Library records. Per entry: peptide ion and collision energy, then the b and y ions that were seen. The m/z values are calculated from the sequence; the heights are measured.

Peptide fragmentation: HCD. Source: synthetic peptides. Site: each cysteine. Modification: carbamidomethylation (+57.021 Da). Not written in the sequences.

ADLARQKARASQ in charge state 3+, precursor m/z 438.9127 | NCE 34
147.076 6 y1
187.071 9 b2
234.108 2 y2
300.155 1 b3
461.247 2 y4
472.773 5 y8^2
505.796 1 b9^2
508.291 50 y9^2
532.284 11 y5
541.315 2 b10^2
564.833 61 y10^2
584.831 2 b11^2
622.347 100 y11^2
660.379 3 y6
788.437 3 y7

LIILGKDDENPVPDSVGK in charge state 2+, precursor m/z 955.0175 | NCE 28
204.134 14 y2
227.175 28 b2
303.203 3 y3
340.259 31 b3
390.235 14 y4
453.344 7 b4
602.314 100 y6
728.849 10 y14^2
753.487 7 b7
785.391 21 y15^2
798.436 24 y8
841.933 28 y16^2
868.514 7 b8
898.475 3 y17^2
912.479 7 y9
997.556 7 b9
1041.521 7 y10
1111.599 14 b10
1156.548 7 y11
1271.575 14 y12
1307.721 31 b12
1399.670 7 y13
1456.691 21 y14
1569.776 7 y15

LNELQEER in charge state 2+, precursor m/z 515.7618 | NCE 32
175.119 18 y1
228.134 57 b2
281.135 1 y4^2
304.162 21 y2
337.677 2 y5^2
357.177 35 b3
433.204 35 y3
459.220 2 y7^2
470.261 3 b4
561.263 94 y4
674.347 75 y5
803.389 100 y6
917.432 62 y7